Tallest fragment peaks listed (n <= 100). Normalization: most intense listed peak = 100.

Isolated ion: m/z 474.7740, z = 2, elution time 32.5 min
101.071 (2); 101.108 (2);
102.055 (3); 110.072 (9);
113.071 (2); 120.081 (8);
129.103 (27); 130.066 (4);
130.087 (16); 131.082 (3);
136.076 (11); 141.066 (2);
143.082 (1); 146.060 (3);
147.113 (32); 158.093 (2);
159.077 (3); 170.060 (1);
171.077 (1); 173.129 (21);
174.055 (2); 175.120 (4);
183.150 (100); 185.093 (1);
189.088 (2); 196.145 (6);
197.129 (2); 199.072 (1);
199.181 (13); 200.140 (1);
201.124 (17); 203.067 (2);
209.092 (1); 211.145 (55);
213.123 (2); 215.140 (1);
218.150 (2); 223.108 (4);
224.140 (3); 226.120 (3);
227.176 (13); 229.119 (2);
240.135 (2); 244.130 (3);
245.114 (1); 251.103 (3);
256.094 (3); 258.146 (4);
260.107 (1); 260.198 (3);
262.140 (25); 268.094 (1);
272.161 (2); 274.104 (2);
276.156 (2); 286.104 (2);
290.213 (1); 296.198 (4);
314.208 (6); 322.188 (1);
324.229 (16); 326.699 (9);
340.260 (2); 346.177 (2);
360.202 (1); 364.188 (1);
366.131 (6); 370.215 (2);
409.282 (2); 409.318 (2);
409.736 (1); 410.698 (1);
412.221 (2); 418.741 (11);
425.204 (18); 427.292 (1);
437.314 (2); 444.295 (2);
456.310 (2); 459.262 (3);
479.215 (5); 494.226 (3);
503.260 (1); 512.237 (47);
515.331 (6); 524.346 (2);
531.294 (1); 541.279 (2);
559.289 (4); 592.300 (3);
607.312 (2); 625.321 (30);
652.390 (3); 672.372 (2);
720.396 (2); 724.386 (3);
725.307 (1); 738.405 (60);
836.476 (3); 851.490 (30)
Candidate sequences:
1. PLLISYDK - secure
Molecular formula: C45H73N9O13; Calculated monoisotopic mass: 947.5328 Da; Error: +0.7 ppm; Share of listed intensity explained: 78%; Bond coverage: 7 of 7; Order not shown by the fragments: none
Ion assignments:
K immonium: 101.11
y1-18: 129.10
y1-17: 130.09
Y immonium: 136.08
y1: 147.11
int. IS-28: 173.13
a2: 183.15
int. LL-28: 199.18
int. IS: 201.12
b2: 211.15
int. SY-28: 223.11
int. LL: 227.18
y2-18: 244.13
y2-17: 245.11
int. SY: 251.10
y2: 262.14
int. LIS-18: 296.20
int. LIS: 314.21
b3: 324.23
int. LLI: 340.26
int. ISY-18: 346.18
int. ISY: 364.19
int. SYD: 366.13
a4: 409.32
y3: 425.20
int. LLIS: 427.29
b4: 437.31
int. ISYD: 479.22
y4-18: 494.23
y4: 512.24
b5: 524.35
y5-18: 607.31
y5: 625.32
y6-18: 720.40
y6: 738.41
y7: 851.49

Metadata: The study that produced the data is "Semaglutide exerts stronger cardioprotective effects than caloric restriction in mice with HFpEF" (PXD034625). Biological source: Mus musculus. Experimental condition: material: blood plasma. Cleavage enzyme: trypsin. Fragmentation technique: HCD.